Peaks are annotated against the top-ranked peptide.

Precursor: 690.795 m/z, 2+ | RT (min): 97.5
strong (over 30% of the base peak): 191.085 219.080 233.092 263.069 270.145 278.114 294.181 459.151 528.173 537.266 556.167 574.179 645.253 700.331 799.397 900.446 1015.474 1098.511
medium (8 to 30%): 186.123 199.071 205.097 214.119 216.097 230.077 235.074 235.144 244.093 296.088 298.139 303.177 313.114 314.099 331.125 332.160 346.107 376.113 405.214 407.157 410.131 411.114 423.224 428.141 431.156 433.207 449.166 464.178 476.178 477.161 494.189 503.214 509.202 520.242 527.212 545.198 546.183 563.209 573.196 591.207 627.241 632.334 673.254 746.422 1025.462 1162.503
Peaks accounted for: 294.181 y2; 423.224 y3; 537.266 y4; 700.331 y5; 799.397 y6; 900.446 y7; 1015.474 y8; 1162.503 y9; 219.080 b2; 405.214 y3-H2O; 520.242 y4-NH3; 1098.511 y9-CH4SO; 191.085 a2; 407.157 YNE internal
Candidates:
#1 SMM(ox)DTVYNEFK | strong, 95%
Mods: oxidation on M3
Formula: C59H89N13O21S2
Monoisotopic mass: 1379.5737 Da
Cleavages seen: 8 of 10
Protein match: Sulfite reductase, dissimilatory-type, beta subunit (dsrB-1, Q8KE39)
Protein's organism: Chlorobaculum tepidum
Neutral mass: 1379.575 Da

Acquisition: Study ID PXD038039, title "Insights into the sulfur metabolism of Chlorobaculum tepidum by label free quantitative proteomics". In terms of species, the sample is from Chlorobaculum tepidum TLS. Recorded for this sample: material: whole cell lysate; time: 40 hours post incubation. The protease here was trypsin. Spectra were acquired by HCD fragmentation.